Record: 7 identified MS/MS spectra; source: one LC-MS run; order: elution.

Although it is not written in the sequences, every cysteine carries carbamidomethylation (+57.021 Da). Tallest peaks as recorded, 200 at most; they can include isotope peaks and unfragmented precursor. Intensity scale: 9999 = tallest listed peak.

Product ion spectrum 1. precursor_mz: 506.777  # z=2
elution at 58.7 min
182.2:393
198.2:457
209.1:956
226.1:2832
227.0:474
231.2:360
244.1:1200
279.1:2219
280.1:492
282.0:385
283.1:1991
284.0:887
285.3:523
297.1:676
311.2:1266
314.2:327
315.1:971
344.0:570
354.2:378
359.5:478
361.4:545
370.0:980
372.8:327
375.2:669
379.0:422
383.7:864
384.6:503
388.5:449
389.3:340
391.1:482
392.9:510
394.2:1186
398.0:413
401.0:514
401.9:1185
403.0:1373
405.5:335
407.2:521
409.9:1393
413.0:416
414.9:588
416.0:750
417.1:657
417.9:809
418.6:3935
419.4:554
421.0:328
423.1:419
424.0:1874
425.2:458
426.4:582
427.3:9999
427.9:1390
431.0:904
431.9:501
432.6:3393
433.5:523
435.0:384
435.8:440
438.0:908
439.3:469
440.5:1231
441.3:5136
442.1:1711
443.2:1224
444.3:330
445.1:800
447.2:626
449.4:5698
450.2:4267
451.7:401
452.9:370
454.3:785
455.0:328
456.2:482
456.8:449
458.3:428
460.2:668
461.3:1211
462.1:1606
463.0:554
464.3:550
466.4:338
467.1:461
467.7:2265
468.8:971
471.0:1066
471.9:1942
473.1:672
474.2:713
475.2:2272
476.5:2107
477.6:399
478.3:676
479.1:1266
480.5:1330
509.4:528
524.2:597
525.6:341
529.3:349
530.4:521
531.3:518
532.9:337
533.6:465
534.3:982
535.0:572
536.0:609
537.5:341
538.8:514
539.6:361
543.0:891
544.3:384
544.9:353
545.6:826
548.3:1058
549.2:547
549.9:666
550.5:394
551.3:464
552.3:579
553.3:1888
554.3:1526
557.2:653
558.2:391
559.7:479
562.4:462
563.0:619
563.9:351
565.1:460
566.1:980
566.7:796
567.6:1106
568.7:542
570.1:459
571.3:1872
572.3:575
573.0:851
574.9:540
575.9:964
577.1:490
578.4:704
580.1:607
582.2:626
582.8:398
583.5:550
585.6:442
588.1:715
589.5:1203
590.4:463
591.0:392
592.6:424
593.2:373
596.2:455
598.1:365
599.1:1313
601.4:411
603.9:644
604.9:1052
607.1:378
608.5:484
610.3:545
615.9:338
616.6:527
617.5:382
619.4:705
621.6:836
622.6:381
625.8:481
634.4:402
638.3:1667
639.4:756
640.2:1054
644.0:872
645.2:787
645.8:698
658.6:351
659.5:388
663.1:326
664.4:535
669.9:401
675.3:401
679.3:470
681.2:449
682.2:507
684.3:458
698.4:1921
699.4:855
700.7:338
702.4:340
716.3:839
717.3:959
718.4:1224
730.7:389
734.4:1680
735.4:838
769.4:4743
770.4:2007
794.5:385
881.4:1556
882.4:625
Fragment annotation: 279.1 [y2 +FL] | 698.4 [y5 +KQY] | 769.4 [y6 +A] | 449.4 [y7²⁺ +K] | 244.1 [b2 +DK] | 315.1 [b3 +A] | 571.3 [b5 +KQ] | 734.4 [b6 +Y] | 881.4 [b7 +F] | 441.3 [b7²⁺] | 226.1 [b2-H2O] | 297.1 [b3-H2O] | 553.3 [b5-H2O] | 717.3 [b6-NH3] | 572.3 [b5 iso1] | 699.4 [y5 iso1] | 735.4 [b6 iso1] | 770.4 [y6 iso1] | 882.4 [b7 iso1]
Putative IDs:
  DKAKQYFL | 0.99
Theoretical neutral mass: 1011.5389 Da; Explained intensity: 21%; Backbone bonds with an ion: 6 of 7; Protein match: Brefeldin A resistance protein (bfr1, P41820)

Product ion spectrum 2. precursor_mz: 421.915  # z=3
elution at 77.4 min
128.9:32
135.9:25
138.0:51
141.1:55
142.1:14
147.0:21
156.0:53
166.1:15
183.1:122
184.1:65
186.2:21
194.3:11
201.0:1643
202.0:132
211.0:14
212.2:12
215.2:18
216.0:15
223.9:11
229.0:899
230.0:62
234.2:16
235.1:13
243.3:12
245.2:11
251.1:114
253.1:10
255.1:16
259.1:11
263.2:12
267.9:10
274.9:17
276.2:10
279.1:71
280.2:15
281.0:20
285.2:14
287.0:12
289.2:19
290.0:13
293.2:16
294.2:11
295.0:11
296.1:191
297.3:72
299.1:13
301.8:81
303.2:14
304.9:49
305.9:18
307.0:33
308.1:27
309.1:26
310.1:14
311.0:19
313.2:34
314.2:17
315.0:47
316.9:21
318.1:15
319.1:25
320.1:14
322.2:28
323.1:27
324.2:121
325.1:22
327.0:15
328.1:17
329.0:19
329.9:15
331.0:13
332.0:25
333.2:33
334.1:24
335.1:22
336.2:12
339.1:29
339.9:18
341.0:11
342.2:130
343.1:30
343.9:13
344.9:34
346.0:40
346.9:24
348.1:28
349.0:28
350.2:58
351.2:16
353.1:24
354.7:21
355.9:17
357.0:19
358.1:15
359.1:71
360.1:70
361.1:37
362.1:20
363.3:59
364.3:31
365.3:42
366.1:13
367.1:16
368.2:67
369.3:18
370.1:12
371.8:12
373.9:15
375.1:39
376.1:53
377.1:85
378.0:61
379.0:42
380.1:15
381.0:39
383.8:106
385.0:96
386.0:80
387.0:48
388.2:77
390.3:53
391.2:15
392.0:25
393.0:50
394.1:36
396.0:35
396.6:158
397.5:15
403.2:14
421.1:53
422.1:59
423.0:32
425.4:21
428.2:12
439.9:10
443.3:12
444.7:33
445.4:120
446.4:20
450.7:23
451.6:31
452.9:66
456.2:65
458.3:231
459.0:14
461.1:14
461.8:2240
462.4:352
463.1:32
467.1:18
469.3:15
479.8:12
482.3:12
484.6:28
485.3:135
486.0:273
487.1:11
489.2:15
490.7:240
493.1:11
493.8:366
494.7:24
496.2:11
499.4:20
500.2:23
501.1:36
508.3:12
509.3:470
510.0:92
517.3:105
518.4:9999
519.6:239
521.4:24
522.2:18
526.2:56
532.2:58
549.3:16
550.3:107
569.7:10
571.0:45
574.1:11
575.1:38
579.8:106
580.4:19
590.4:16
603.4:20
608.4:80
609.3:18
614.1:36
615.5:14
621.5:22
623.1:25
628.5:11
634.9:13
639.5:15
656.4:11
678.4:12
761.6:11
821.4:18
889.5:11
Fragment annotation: 461.8 [y8²⁺] | 518.4 [y9²⁺ +L] | 229.0 [b2 +DL] | 509.3 [y9-H2O²⁺] | 201.0 [a2]
Putative IDs:
  DLLTNVYGLKK | 0.90
Theoretical neutral mass: 1262.7234 Da; Explained intensity: 65%; Backbone bonds with an ion: 2 of 10; Protein match: Alanine--tRNA ligase (ala1, O13914)

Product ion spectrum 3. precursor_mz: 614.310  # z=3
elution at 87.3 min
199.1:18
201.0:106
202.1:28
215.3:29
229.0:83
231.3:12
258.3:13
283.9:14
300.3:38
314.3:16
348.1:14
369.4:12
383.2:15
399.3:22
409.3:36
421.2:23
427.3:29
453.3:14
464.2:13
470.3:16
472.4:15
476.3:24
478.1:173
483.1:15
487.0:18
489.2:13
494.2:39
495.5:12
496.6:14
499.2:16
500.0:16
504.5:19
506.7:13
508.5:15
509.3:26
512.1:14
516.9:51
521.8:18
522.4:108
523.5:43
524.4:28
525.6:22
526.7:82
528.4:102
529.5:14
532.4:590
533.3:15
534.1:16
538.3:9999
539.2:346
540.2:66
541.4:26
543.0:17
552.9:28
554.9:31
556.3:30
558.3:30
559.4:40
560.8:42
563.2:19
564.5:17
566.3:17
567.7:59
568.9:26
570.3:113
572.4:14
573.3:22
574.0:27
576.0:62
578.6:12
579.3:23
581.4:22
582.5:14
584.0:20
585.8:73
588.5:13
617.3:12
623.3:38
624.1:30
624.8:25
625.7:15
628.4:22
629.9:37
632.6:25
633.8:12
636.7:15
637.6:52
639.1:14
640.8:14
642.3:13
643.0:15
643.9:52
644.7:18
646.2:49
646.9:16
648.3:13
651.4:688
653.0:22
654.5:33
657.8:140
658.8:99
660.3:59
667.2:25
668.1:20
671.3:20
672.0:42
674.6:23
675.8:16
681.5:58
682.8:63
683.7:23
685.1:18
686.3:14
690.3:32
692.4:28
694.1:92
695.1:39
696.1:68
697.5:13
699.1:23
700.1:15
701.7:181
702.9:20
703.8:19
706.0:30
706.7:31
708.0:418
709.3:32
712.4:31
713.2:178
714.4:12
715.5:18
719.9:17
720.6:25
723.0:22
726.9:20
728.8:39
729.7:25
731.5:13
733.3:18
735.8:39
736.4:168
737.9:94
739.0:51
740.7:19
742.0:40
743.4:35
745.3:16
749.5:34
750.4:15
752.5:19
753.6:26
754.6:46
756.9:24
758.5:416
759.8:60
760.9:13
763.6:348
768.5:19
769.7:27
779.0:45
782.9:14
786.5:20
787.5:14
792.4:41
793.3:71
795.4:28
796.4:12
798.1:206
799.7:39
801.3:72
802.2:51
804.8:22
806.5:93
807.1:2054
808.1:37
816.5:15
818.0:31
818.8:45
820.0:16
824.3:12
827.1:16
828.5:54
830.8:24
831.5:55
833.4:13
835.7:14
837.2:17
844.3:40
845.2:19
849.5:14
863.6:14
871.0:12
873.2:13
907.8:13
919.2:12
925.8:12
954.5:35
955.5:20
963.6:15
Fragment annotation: 651.4 [y11²⁺] | 708.0 [y12²⁺ +I] | 807.1 [y14²⁺ +PT] | 538.3 [y14³⁺] | 798.1 [y14-H2O²⁺] | 532.4 [y14-H2O³⁺]
Putative IDs:
  DLPTIDMTPYAEKPIH | 0.90
Theoretical neutral mass: 1839.9077 Da; Explained intensity: 65%; Backbone bonds with an ion: 3 of 15; Protein match: Ornithine aminotransferase car2 (car2, Q9P7L5)

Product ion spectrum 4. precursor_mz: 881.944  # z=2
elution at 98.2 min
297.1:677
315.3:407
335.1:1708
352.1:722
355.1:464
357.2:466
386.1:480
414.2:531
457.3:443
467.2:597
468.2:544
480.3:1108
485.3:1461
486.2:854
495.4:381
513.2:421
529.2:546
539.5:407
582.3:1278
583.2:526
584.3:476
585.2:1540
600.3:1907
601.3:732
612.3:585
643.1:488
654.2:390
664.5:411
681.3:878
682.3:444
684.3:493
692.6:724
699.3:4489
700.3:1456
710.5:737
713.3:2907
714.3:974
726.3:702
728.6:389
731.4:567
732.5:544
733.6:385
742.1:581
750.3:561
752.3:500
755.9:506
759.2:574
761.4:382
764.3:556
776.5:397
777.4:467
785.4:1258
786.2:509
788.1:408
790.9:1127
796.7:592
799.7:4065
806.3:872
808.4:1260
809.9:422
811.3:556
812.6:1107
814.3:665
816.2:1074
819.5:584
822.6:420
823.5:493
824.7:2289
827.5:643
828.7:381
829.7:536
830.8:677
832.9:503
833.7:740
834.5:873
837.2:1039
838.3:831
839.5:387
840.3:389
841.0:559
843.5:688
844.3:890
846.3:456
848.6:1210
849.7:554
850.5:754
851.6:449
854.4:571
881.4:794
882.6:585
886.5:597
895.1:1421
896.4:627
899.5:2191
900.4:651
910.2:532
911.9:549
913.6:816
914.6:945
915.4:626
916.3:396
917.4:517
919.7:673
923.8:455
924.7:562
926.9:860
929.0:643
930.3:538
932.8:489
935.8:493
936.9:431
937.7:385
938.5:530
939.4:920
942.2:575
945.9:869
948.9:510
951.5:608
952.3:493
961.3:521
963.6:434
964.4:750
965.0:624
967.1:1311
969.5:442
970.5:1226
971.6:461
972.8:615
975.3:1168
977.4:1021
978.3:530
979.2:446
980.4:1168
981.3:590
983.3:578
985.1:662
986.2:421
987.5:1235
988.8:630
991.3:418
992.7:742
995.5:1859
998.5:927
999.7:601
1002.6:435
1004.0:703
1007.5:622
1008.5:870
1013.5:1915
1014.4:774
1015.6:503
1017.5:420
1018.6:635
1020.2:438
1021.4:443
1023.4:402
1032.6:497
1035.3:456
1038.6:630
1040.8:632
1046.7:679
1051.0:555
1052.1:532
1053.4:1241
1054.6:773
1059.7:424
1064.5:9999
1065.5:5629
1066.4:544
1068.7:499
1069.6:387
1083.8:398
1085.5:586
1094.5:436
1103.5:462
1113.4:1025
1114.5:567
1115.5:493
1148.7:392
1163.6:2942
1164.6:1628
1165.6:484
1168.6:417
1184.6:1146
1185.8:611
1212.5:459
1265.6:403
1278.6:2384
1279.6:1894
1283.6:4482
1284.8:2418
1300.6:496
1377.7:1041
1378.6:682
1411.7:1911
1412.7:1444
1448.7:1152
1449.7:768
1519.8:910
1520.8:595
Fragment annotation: 352.1 [y2 +WF] | 480.3 [y3 +K] | 896.4 [y7] | 1064.5 [y9 +PA] | 1163.6 [y10 +V] | 1278.6 [y11 +D] | 1377.7 [y12 +V] | 1448.7 [y13 +A] | 1519.8 [y14 +A] | 386.1 [b4] | 485.3 [b5 +V] | 600.3 [b6 +D] | 699.3 [b7 +V] | 1053.4 [b11] | 1184.6 [b12 +M] | 1283.6 [b13 +V] | 1411.7 [b14 +K] | 799.7 [b15²⁺ +W] | 297.1 [b3-H2O] | 582.3 [b6-H2O] | 681.3 [b7-H2O] | 1265.6 [b13-H2O] | 457.3 [a5] | 601.3 [b6 iso1] | 700.3 [b7 iso1] | 1054.6 [b11 iso1] | 1065.5 [y9 iso1] | 1164.6 [y10 iso1] | 1279.6 [y11 iso1] | 1284.8 [b13 iso1] | 1378.6 [y12 iso1] | 1412.7 [b14 iso1] | 1449.7 [y13 iso1] | 1520.8 [y14 iso1]
Putative IDs:
  DKAAVDVPAGEMVKWF | 0.99
Theoretical neutral mass: 1761.8760 Da; Explained intensity: 36%; Backbone bonds with an ion: 12 of 15; Protein match: Probable 5-methyltetrahydropteroyltriglutamate--homocysteine methyltransferase (met26, Q9UT19)

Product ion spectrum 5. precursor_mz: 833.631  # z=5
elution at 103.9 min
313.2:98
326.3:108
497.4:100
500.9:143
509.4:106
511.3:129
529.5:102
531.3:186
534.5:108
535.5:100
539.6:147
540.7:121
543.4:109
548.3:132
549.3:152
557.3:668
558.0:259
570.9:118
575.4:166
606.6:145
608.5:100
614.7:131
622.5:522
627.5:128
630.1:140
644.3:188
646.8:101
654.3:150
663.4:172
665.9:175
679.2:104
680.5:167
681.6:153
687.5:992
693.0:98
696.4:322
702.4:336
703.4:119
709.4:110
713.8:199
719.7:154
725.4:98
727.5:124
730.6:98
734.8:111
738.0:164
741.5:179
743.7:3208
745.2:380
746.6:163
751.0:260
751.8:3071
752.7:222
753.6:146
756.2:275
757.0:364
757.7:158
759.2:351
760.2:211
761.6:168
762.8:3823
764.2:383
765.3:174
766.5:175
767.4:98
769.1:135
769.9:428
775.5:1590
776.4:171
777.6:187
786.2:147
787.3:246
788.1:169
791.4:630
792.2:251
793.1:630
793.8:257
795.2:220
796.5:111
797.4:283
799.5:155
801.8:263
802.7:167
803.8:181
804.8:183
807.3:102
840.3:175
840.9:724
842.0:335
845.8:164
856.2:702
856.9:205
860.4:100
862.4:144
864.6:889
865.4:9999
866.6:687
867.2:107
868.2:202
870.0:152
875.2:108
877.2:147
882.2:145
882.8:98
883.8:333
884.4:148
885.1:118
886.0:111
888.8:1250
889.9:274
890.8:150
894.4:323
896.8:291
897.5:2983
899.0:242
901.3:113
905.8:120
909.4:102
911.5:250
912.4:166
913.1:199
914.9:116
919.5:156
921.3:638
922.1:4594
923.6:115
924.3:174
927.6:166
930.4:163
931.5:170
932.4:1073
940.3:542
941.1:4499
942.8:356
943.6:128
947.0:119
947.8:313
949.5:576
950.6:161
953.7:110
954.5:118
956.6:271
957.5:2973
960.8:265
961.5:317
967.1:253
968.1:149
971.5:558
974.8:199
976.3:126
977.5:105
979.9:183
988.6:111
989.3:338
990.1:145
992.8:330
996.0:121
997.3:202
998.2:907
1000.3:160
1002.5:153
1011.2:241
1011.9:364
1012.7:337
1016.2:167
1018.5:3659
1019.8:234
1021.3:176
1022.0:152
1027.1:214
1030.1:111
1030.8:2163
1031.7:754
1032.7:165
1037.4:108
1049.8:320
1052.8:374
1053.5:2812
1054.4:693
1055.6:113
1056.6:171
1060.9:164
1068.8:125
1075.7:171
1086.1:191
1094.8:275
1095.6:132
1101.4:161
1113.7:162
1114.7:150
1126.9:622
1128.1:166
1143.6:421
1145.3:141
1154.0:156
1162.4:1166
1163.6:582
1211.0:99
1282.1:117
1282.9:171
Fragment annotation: 743.7 [y11²⁺] | 1030.8 [y17²⁺] | 1094.8 [y18²⁺ +Q] | 762.8 [y19³⁺ +P] | 1053.5 [b20²⁺] | 751.8 [b21³⁺ +F] | 1162.4 [b22²⁺ +A]
Putative IDs:
  DPASSATKQNIPSRLIISPQFALGSVLEYENQRRAFC | 0.90
Theoretical neutral mass: 4163.1222 Da; Explained intensity: 18%; Backbone bonds with an ion: 6 of 36; Protein match: Sulfite reductase [NADPH] subunit beta (sir1, Q1K9C2)

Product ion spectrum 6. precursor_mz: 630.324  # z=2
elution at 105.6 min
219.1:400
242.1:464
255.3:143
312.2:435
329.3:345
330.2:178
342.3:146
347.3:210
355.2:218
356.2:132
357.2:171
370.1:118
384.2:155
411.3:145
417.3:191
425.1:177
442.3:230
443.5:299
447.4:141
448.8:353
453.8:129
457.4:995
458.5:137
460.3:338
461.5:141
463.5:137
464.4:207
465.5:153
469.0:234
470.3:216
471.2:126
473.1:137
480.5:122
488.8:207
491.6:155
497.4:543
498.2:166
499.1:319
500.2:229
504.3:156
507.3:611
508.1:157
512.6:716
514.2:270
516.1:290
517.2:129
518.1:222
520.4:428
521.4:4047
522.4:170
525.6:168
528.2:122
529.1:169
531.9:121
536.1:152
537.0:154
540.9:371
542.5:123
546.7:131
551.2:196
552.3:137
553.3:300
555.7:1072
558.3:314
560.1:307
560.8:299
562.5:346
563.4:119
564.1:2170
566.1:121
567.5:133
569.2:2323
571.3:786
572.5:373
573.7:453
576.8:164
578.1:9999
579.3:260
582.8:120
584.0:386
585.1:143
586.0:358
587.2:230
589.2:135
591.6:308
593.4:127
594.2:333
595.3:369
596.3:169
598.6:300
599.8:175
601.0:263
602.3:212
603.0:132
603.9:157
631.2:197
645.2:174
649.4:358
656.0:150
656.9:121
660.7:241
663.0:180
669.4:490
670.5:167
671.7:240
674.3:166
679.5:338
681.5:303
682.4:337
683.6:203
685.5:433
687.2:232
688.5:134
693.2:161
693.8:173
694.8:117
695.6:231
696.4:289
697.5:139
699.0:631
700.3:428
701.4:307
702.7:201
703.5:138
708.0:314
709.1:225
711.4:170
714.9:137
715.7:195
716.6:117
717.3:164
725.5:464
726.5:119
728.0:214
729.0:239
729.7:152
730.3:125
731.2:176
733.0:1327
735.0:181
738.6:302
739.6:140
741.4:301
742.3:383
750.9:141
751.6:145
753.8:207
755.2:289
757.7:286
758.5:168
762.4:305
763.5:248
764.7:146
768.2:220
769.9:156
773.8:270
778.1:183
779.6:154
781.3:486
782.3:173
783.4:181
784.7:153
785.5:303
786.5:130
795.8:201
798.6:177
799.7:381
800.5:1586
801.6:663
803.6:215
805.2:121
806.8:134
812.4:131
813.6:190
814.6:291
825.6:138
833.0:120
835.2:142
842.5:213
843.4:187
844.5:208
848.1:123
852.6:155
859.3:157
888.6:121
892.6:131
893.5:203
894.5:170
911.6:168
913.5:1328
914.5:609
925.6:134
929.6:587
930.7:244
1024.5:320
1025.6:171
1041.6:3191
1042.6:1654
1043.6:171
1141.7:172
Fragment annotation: 219.1 [y2 +LS] | 347.3 [y3 +Q] | 460.3 [y4 +L] | 803.6 [y7 +PFV] | 800.5 [b7] | 913.5 [b8 +L] | 1041.6 [b9 +Q] | 521.4 [b9²⁺] | 578.1 [b10²⁺ +L] | 329.3 [y3-H2O] | 785.5 [y7-H2O] | 564.1 [y10-H2O²⁺] | 457.4 [b4 or b8²⁺] | 786.5 [y7-H2O iso1] | 801.6 [b7 iso1] | 914.5 [b8 iso1] | 1042.6 [b9 iso1]
Putative IDs:
  DFGHPFVLQLS | 0.99
Theoretical neutral mass: 1258.6346 Da; Explained intensity: 38%; Backbone bonds with an ion: 5 of 10; Protein match: Probable ubiquitin carboxyl-terminal hydrolase 12 (ubp12, O60079)

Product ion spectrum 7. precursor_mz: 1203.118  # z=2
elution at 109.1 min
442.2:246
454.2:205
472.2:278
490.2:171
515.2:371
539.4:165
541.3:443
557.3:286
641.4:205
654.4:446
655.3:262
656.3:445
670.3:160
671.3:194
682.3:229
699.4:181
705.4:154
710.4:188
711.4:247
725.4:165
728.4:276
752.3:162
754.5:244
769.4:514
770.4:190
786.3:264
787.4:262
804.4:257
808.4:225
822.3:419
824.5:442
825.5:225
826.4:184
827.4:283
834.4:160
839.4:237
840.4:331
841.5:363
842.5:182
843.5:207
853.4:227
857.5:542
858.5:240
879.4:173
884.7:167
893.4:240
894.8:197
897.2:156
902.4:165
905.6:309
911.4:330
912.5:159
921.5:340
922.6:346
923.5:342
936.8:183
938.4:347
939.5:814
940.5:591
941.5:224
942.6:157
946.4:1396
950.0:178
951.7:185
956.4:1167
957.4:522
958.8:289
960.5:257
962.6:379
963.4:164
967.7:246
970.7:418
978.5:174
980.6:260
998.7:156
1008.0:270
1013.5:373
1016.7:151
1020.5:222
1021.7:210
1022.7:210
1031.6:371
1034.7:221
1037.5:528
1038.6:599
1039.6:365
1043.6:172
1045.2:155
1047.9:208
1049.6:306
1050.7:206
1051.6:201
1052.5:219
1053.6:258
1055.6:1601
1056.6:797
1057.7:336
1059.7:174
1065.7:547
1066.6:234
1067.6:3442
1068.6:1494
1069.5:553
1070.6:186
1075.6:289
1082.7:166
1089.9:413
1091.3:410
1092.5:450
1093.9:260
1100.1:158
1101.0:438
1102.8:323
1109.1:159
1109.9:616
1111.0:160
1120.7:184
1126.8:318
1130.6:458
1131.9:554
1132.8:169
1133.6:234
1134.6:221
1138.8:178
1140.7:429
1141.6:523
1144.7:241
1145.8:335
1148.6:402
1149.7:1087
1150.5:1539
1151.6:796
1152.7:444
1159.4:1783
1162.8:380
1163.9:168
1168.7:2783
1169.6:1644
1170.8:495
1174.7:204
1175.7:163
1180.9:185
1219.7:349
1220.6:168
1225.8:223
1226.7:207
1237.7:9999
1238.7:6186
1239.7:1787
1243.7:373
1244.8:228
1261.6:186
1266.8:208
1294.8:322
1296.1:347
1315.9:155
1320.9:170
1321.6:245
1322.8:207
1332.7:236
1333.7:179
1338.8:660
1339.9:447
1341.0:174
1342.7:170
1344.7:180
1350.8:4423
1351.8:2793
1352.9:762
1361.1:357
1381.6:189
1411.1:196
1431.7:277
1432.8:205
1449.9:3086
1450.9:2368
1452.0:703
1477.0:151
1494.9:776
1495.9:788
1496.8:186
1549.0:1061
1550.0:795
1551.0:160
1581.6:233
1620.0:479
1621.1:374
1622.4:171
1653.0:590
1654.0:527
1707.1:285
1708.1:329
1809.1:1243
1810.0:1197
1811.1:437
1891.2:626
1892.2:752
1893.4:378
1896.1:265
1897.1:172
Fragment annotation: 1067.6 [y11] | 1237.7 [y13 +GI] | 1350.8 [y14 +I] | 1449.9 [y15 +V] | 1549.0 [y16 +V] | 1620.0 [y17 +A] | 1707.1 [y18 +S] | 946.4 [y20²⁺ +PS] | 515.2 [b5] | 786.3 [b8 +PSS] | 857.5 [b9 +A] | 956.4 [b10 +V] | 1055.6 [b11 +V] | 1168.7 [b12 +I] | 1338.8 [b14 +GI] | 1494.9 [b15 +R] | 1653.0 [b17 +GT] | 1809.1 [b19 +GV] | 1896.1 [b20 +S] | 1049.6 [y11-H2O] | 1219.7 [y13-H2O] | 682.3 [b7-NH3] | 769.4 [b8-NH3] | 839.4 [b9-H2O] | 840.4 [b9-NH3] | 938.4 [b10-H2O] | 939.5 [b10-NH3] | 1037.5 [b11-H2O] | 1038.6 [b11-NH3] | 1150.5 [b12-H2O] | 1149.7 [b24-H2O²⁺] | 770.4 [b8-NH3 iso1] | 858.5 [b9 iso1] | 940.5 [b10-NH3 iso1] | 957.4 [b10 iso1] | 1039.6 [b11-NH3 iso1] | 1056.6 [b11 iso1] | 1068.6 [y11 iso1] | 1169.6 [b12 iso1] | 1220.6 [y13-H2O iso1] | 1238.7 [y13 iso1] | 1339.9 [b14 iso1] | 1351.8 [y14 iso1] | 1450.9 [y15 iso1] | 1495.9 [b15 iso1] | 1550.0 [y16 iso1] | 1621.1 [y17 iso1] | 1654.0 [b17 iso1] | 1708.1 [y18 iso1] | 1810.0 [b19 iso1] | 1897.1 [b20 iso1]
Putative IDs:
  DLGNDPSSAVVIGIRGTGVSFSSVA | 0.99
Theoretical neutral mass: 2404.2234 Da; Explained intensity: 59%; Backbone bonds with an ion: 12 of 24; Protein match: ATP-dependent 6-phosphofructokinase (pfk1, O42938)

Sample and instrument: The sample comes from Schizosaccharomyces pombe OY26. Conditions of this sample: strain: oy26; material: whole cell lysate; extract: in-gel digest with AspN. Proteolytic enzyme: Asp-N. Recorded with CID fragmentation (instrument: LTQ Orbitrap Elite). The fragment scans are low resolution (about ±0.5 m/z).